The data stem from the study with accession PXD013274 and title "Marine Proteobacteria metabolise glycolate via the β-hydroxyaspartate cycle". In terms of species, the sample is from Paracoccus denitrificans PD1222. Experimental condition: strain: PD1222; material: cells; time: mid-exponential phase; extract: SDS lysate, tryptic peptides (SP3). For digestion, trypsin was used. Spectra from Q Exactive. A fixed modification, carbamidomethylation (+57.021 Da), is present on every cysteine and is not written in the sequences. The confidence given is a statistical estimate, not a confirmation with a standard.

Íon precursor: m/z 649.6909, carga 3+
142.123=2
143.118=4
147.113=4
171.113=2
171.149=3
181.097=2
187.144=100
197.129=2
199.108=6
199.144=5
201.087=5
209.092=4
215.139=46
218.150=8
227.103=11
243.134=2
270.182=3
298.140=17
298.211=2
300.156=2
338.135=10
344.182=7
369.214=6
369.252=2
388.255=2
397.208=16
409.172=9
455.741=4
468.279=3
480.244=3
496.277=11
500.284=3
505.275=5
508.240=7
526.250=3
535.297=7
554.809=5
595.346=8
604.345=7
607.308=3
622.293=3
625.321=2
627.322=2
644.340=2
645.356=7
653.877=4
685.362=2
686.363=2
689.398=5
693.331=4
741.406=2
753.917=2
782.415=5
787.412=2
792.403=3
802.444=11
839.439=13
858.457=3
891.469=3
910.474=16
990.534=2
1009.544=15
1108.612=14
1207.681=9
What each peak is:
- 147.113: y1
- 218.150: y2
- 388.255: y4
- 645.356: y7
- 782.415: y8
- 910.474: y10
- 455.741: y10²⁺
- 1009.544: y11
- 505.275: y11²⁺
- 554.809: y12²⁺
- 1207.681: y13
- 604.345: y13²⁺
- 653.877: y14²⁺
- 689.398: y15²⁺
- 753.917: y16²⁺
- 802.444: y17²⁺
- 535.297: y17³⁺
- 215.139: b2
- 344.182: b3
- 858.457: y18-NH3²⁺
- 197.129: b2-H2O
- 187.144: a2
- 143.118: AV-CO internal
- 171.113: AV internal
- 171.149: VV-CO internal
- 199.108: EP-CO internal
- 199.144: VV internal
- 201.087: EA internal
- 209.092: EP-H2O internal
- 227.103: EP internal
- 243.134: LE internal
- 270.182: AVV internal
- 298.140: PEA internal
- 298.211: VVV internal
- 300.156: EAV internal
- 369.252: AVVV internal
- 397.208: PEAV internal
- 496.277: PEAVV internal
- 595.346: PEAVVV internal
Best candidate: TLEPEAVVVVAGHGAEAVAK (prob. 99%)
PTMs: none | Formula: C86H143N23O28 | Theoretical neutral mass: 1946.0473 Da | Matched intensity: 78% | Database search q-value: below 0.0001 | Protein: Bifunctional protein GlmU (glmU, A1AZN6) | Residues: 45-64 | Residues whose order the peaks leave open: T1-L2, A11-G12, G14-E16, A17-V18